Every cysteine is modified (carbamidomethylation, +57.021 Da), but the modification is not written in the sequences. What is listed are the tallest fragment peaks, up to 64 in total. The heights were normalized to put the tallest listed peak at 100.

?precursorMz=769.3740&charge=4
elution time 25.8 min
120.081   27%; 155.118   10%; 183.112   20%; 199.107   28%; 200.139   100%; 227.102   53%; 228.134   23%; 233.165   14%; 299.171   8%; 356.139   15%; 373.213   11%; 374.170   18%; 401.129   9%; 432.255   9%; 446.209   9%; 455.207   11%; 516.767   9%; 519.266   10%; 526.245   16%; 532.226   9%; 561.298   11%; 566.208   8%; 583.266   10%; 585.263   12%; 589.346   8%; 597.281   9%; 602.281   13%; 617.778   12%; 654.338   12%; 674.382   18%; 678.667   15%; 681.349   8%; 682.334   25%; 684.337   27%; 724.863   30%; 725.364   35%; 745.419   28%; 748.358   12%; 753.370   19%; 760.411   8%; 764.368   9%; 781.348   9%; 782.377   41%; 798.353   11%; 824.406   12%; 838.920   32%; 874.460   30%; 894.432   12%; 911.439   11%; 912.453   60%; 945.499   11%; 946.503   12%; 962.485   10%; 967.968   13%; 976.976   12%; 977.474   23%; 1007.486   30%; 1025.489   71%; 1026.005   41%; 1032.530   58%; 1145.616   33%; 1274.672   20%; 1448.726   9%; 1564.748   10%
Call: NIAM(+15.99)HVAASNPEFLDSSEISAEAIEREK, 99%
Modifications: oxidation on M4
Elemental formula: C130H208N36O48S
Explained intensity: 76%
Backbone bonds with an ion: 23 of 27
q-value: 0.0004
Measured neutral mass: 3073.467 Da
Order taken from the database: N1-I2, S17-E18, R26-K28
Interpreted peaks:
120.08 → immonium F
199.11 → internal PE-28
200.14 → a2
227.10 → internal PE
228.13 → b2
299.17 → b3
356.14 → internal AM(+15.99)H
373.21 → y6^2
374.17 → internal PEF
432.26 → y3
446.21 → b4
455.21 → internal AM(+15.99)HV
516.77 → y9^2
519.27 → b5-64
561.30 → y4
583.27 → b5
602.28 → internal PEFLD
617.78 → b12-17^2
654.34 → a6
674.38 → y5
681.35 → y12^2
682.33 → b6
724.86 → y13^2
725.36 → y13^2 iso1
745.42 → y6
753.37 → b7
760.41 → b8-64
782.38 → y14^2
824.41 → b8
838.92 → y15^2
874.46 → y7
911.44 → b9
912.45 → y16^2
945.50 → y8
946.50 → y8 iso1
967.97 → y17-18^2
976.98 → y17^2
977.47 → y17^2 iso1
1025.49 → b10
1032.53 → y9
1145.62 → y10
1448.73 → y13

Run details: Sample details: material: biological traces on historical clothing; extract: SDS-PAGE single band, trypsin digest. Proteolysis: trypsin. The spectra were recorded on Orbitrap Astral.